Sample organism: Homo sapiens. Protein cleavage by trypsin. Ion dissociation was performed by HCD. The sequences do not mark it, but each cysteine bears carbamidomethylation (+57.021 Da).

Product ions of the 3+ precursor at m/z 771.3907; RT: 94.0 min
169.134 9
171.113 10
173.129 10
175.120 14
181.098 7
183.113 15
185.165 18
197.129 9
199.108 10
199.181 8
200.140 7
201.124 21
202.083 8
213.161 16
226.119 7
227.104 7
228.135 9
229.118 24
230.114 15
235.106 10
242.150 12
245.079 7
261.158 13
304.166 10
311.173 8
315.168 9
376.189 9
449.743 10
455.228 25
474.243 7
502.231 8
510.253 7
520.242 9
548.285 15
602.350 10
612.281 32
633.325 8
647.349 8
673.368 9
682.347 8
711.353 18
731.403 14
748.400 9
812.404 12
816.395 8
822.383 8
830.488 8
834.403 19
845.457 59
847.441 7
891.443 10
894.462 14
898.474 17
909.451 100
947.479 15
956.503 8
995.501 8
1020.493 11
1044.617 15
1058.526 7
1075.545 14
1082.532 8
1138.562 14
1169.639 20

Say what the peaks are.
- 171.113: internal PT-CO
- 181.098: internal PT-H2O
- 199.108: internal PT
- 200.140: internal NL-CO
- 201.124: a_2
- 202.083: internal SN
- 226.119: internal QP
- 228.135: internal NL
- 229.118: b_2
- 230.114: internal TQ
- 242.150: internal LQ
- 315.168: internal LSN
- 376.189: b_3
- 455.228: y_8^2+
- 502.231: b_5-H2O
- 510.253: y_9-H2O^2+
- 520.242: b_5
- 548.285: y_5-CH4SO
- 612.281: y_5
- 633.325: b_6
- 647.349: y_6-CH4SO
- 711.353: y_6
- 748.400: y_7-CH4SO
- 812.404: y_7
- 816.395: b_8-H2O
- 834.403: b_8
- 845.457: y_8-CH4SO
- 891.443: y_8-H2O
- 909.451: y_8
- 947.479: b_9
- 1020.493: y_9-NH3
- 1058.526: b_10-NH3
- 1075.545: b_10
- 1138.562: y_10

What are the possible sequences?
  LDFGSLSNLQVTQPTVGM(+15.99)NFK (prob. 99%)

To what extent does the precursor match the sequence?
Expected m/z 771.3912; deviation -0.7 ppm.

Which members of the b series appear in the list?
b2, b3, b5, b6, b8, b9 and b10.

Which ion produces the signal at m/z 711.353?
It is y_6 at m/z 711.353: the last 6 residues (VGMNFK), charge 1+.

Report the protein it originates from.
Small ribosomal subunit protein eS17 (RPS17, P08708), residues 109 to 129.